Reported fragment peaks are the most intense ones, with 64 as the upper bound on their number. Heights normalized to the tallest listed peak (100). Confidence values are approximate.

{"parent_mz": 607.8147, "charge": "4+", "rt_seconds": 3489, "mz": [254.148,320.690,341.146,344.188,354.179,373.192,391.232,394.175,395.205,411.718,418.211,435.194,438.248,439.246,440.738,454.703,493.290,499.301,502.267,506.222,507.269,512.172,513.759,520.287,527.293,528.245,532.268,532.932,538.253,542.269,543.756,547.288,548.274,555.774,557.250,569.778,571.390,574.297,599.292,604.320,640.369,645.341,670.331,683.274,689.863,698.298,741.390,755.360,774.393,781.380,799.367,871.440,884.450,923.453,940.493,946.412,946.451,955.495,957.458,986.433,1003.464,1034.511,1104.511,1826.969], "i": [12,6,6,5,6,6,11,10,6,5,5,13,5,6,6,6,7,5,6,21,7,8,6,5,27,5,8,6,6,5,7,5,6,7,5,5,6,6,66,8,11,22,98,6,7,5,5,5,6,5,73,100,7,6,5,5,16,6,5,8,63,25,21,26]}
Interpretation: KNNAVIGGEGNGGIIYPELHYGR 90%
Mass error: +0.1 ppm
Explained intensity: 26%
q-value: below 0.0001
Taxon: Flavobacterium johnsoniae
Stretches of unproven order: K1-V5, G7-G10, N11-I14, Y21-R23
Marked peaks:
m/z 395.205: y3
m/z 532.268: y4
m/z 645.341: y5
m/z 774.393: y6
m/z 871.440: y7
m/z 1034.511: y8
m/z 574.297: y9++
m/z 527.293: b5
m/z 640.369: b6
m/z 320.690: b6++
m/z 940.493: b10
m/z 923.453: b10-NH3
m/z 499.301: a5

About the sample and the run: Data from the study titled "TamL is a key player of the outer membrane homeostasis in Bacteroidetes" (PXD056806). The material is from Flavobacterium johnsoniae. The proteins had been digested by trypsin. Data were collected on timsTOF Pro.